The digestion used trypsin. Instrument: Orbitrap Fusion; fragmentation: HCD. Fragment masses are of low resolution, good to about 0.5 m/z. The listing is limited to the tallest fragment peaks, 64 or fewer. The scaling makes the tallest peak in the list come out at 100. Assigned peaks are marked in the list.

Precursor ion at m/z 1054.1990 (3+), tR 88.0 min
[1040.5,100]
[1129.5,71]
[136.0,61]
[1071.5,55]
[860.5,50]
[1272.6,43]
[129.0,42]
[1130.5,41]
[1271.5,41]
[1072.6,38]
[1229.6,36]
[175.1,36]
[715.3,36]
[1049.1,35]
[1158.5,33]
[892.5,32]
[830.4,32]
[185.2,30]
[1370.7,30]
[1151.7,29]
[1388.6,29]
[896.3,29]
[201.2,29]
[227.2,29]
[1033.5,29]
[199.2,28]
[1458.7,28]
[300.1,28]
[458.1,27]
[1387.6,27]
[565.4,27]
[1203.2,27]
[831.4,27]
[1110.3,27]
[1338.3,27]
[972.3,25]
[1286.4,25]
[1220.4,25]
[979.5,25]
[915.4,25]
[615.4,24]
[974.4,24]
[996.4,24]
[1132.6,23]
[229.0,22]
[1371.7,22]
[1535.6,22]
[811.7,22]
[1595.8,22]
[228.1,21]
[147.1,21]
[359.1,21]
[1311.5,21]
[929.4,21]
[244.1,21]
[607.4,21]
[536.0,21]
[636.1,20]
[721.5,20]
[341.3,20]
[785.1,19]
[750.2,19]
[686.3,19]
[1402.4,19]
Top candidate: unidentified